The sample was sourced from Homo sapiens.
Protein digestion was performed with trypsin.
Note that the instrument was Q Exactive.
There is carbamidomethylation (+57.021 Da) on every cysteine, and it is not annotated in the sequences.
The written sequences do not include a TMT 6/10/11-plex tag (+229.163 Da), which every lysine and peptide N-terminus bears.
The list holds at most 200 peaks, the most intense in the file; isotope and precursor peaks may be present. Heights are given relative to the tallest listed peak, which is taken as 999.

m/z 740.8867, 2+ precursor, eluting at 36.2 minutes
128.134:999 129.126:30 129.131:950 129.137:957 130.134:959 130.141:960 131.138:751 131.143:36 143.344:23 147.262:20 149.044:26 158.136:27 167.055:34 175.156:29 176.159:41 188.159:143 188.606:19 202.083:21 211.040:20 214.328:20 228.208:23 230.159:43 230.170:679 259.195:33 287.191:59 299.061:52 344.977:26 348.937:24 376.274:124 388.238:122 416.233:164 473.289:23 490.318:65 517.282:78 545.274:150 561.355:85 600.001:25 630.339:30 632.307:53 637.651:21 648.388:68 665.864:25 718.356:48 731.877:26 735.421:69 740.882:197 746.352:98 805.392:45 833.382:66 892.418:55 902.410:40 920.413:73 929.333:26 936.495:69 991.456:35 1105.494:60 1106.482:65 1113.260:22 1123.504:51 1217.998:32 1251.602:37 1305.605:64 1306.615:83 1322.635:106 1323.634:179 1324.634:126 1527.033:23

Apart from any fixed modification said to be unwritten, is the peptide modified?
Negative.

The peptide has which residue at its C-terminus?
K = lysine.

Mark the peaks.
  376.274 y(1)
  490.318 y(2)
  561.355 y(3)
  648.388 y(4)
  735.421 y(5)
  936.495 y(7)
  287.191 b(1)
  416.233 b(2)
  545.274 b(3)
  632.307 b(4)
  746.352 b(5)
  833.382 b(6)
  920.413 b(7)
  991.456 b(8)
  1105.494 b(9)
  473.289 y(2)-NH3
  902.410 b(7)-H2O
  259.195 a(1)
  388.238 a(2)
  517.282 a(3)
  718.356 a(5)
  805.392 a(6)
  892.418 a(7)
  731.877 precursor-H2O^2
  740.882 precursor^2
  202.083 int SN
  230.170 intact tag
  128.134 reporter ion
  129.126 reporter ion
  129.131 reporter ion
  129.137 reporter ion
  130.134 reporter ion
  130.141 reporter ion
  131.138 reporter ion
  131.143 reporter ion

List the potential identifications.
GEESNSSANK
Assignment confidence: 99%
Other possibilities: none in contention